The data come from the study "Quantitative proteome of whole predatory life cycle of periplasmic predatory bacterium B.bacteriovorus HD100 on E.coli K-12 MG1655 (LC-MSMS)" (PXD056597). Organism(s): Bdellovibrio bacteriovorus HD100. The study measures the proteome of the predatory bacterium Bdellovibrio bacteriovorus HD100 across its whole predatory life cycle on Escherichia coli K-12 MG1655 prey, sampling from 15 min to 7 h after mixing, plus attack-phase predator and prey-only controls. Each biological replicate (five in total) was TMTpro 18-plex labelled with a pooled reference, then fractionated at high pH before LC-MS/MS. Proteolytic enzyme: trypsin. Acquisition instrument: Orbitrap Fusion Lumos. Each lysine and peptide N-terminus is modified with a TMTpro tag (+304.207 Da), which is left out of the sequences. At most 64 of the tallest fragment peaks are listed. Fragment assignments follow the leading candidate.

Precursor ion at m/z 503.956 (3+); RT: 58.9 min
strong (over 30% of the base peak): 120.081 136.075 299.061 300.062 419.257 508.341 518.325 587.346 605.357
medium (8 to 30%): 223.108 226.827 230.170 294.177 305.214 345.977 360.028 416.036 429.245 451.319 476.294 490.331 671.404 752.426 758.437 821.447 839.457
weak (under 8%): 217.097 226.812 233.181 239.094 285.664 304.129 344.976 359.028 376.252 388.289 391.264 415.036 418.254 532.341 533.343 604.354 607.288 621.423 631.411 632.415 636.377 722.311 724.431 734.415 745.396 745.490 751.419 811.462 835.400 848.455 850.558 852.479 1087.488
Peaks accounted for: 451.319 y(1) +K, 508.341 y(2) +G, 671.404 y(3) +Y, 758.437 y(4) +S, 419.257 b(1) +N, 518.325 b(2) +V, 605.357 b(3) +S, 752.426 b(4) +F, 839.457 b(5) +S, 587.346 b(3)-H2O, 734.415 b(4)-H2O, 821.447 b(5)-H2O, 391.264 a(1), 490.331 a(2), 724.431 a(4), 811.462 a(5), 120.081 immonium F, 136.075 immonium Y, 305.214 whole tag
Ranked matches:
* NVSFSYGK (99%)
Formula: C57[13C]14H110N12[15N]4O19
Theoretical neutral mass: 1508.8484 Da
Explained intensity: 61%
Source protein: ABC transporter, nucleotide binding/ATPase protein (ygaD, Q6MRD0)
Location: 341-348
Organism: Bdellovibrio bacteriovorus
Neutral mass: 1508.846 Da
Order not fixed by the main ion series: none